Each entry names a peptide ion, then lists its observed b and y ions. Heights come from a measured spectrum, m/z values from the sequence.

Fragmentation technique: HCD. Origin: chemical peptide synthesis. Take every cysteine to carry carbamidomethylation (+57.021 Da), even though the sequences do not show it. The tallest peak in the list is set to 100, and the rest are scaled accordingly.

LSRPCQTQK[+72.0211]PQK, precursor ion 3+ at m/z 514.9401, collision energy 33
- 147.113=27 y1
- 201.123=21 b2
- 275.171=6 y2
- 357.224=21 b3
- 372.224=100 y3
- 572.340=34 y4
- 700.399=12 y5
- 801.446=27 y6

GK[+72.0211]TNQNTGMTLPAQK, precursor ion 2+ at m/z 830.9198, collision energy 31
- 147.113=7 y1
- 258.145=27 b2
- 275.171=13 y2
- 346.208=2 y3
- 359.193=19 b3
- 423.231=1 y8++
- 443.261=100 y4
- 473.235=3 b4
- 553.251=3 b10++
- 556.345=11 y5
- 657.393=6 y6
- 702.351=1 y13++
- 802.409=1 y14++
- 816.385=5 b7
- 845.455=10 y8
- 946.503=7 y9
- 1060.546=7 y10
- 1188.604=1 y11
- 1302.647=7 y12
- 1386.668=1 b13
- 1403.695=3 y13

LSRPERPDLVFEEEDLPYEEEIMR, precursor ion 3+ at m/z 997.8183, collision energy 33
- 175.119=38 y1
- 201.123=10 b2
- 357.224=9 b3
- 370.214=16 b6++
- 419.243=18 y3
- 476.254=100 b8++
- 532.796=9 b9++
- 533.747=6 y8++
- 548.286=18 y4
- 582.330=14 b10++
- 583.320=8 b5
- 677.329=10 y5
- 720.386=16 b12++
- 784.907=13 b13++
- 806.371=7 y6
- 849.428=10 b14++
- 906.942=97 b15++
- 951.501=11 b8
- 963.484=18 b16++
- 969.435=17 y7
- 1066.487=71 y8
- 1179.571=49 y9
- 1294.598=14 y10
- 1318.115=12 y21++
- 1552.684=14 y12

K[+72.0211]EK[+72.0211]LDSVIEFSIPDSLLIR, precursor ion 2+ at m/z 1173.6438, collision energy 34
- 175.119=19 y1
- 288.203=6 y2
- 330.166=33 b2
- 401.287=6 y3
- 514.371=5 y4
- 530.282=79 b3
- 601.403=58 y5
- 643.366=13 b4
- 758.393=13 b5
- 813.483=100 y7
- 845.425=9 b6
- 926.567=17 y8
- 944.494=4 b7
- 1013.599=43 y9
- 1160.667=48 y10
- 1289.710=58 y11
- 1402.794=85 y12
- 1501.862=22 y13
- 1588.895=31 y14
- 1703.921=28 y15
- 1817.005=10 y16

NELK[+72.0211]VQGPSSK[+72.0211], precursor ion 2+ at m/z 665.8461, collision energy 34
- 244.093=3 b2
- 357.177=53 b3
- 487.761=2 y8++
- 547.272=14 y5
- 557.293=19 b4
- 656.361=2 b5
- 675.331=100 y6
- 774.399=75 y7
- 974.515=47 y8

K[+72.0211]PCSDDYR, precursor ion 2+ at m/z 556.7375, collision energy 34
- 175.119=100 y1
- 298.176=22 b2
- 338.182=21 y2
- 453.209=36 y3

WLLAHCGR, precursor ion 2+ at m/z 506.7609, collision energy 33
- 175.119=28 y1
- 232.140=5 y2
- 265.119=17 y4++
- 300.171=30 b2
- 300.637=11 y5++
- 357.179=16 y6++
- 392.171=17 y3
- 413.255=5 b3
- 413.721=11 y7++
- 529.230=36 y4
- 600.267=59 y5
- 713.351=100 y6
- 826.435=26 y7

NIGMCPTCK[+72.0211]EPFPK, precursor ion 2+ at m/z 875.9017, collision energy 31
- 147.113=9 y1
- 228.134=100 b2
- 244.166=57 y2
- 285.156=78 b3
- 391.234=9 y3
- 416.196=13 b4
- 488.287=53 y4
- 576.227=1 b5
- 617.329=11 y5
- 673.280=2 b6
- 817.445=9 y6
- 934.358=1 b8
- 1134.474=1 b9
- 1335.607=1 y10
- 1604.691=1 b13
- 1636.753=1 y13